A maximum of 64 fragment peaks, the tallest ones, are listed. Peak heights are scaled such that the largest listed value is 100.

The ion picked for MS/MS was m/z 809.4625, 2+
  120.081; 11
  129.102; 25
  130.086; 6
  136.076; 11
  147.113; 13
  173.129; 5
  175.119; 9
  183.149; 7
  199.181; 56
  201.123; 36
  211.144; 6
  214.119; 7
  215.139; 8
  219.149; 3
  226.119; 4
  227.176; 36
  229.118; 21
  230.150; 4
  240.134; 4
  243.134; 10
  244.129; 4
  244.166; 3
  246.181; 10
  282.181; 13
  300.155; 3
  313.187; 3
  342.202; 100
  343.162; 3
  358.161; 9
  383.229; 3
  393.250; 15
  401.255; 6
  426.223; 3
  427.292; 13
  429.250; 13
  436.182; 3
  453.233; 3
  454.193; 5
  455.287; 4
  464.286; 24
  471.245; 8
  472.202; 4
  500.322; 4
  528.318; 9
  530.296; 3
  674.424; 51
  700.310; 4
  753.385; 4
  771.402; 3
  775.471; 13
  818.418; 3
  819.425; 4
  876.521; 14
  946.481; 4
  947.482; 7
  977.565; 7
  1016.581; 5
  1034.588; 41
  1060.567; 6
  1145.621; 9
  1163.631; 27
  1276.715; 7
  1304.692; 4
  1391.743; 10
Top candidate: LLDIEGTTTPIAFVK 99%
PTMs: none; Elemental formula: C75H124N16O23; Calculated mass: 1616.9025 Da; Mass error: +4.9 ppm; Intensity explained: 83%; Protein's organism: Homo sapiens; Order taken from the database: P10-I11
Annotated peaks: 120.081 imm(F) | 129.102 y1-18 | 130.086 y1-17 | 147.113 y1 | 183.149 int(PI-28) | 199.181 a2 | 201.123 int(LD-28) | 211.144 int(PI) | 215.139 int(IE-28) | 227.176 b2 | 229.118 int(LD) | 243.134 int(IE) | 246.181 y2 | 282.181 int(PIA) | 300.155 int(IEG) | 342.202 b3 | 358.161 int(DIE) | 383.229 int(TPIA) | 393.250 y3 | 427.292 a4 | 429.250 int(PIAF) | 455.287 b4 | 464.286 y4 | 471.245 int(LDIE) | 528.318 int(PIAFV) | 674.424 y6 | 775.471 y7 | 876.521 y8 | 977.565 y9 | 1016.581 y10-18 | 1034.588 y10 | 1145.621 y11-18 | 1163.631 y11 | 1276.715 y12 | 1391.743 y13

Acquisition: The sample originates from Homo sapiens. Which fragmentation method? HCD.